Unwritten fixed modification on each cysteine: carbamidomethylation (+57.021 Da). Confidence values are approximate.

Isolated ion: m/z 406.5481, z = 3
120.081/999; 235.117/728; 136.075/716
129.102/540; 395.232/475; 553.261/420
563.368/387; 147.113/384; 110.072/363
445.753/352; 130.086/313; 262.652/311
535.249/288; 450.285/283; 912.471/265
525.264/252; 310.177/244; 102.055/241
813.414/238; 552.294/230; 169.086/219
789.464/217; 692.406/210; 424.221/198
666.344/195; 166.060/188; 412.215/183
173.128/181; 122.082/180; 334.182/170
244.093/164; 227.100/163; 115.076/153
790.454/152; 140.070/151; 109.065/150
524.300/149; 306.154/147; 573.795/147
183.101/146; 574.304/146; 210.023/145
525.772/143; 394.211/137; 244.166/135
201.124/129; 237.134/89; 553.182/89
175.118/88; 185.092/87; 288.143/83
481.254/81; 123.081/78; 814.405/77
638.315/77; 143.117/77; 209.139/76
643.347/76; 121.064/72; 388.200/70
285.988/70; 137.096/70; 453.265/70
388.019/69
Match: APHVFLENYK (very strong)
PTMs: none
Formula: C58H84N14O15
Precursor mass error: -1.3 ppm
Bond coverage: 9 of 9
Protein: Alpha-amylase (amyE, P00691)
Organism: Bacillus subtilis
Observed mass: 1216.622 Da
Residues the ladder does not order: none
Explained peaks:
- 147.113: y1
- 310.177: y2
- 424.221: y3
- 553.261: y4
- 666.344: y5
- 813.414: y6
- 912.471: y7
- 525.264: y8 2+
- 573.795: y9 2+
- 306.154: b3
- 552.294: b5
- 129.102: y1-H2O
- 130.086: y1-NH3
- 535.249: y4-H2O
- 288.143: b3-H2O
- 524.300: a5
- 481.254: internal PHVF
- 102.055: immonium E
- 110.072: immonium H
- 120.081: immonium F
- 136.075: immonium Y

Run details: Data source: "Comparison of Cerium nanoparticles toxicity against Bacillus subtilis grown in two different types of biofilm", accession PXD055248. The biological material was derived from Bacillus subtilis. The study compares the proteome of Bacillus subtilis grown in two biofilm modes, pellicle biofilm and swarming, and the bacterial response to cerium oxide and SiO2 nanoparticles at high and low concentrations in each mode. Shotgun proteomics was used to find differences linked to growth mode, such as sporulation, and to nanoparticle exposure, such as iron homeostasis. The sample: strain: NCIB3610. Proteins were digested with trypsin. These spectra were measured on Q Exactive.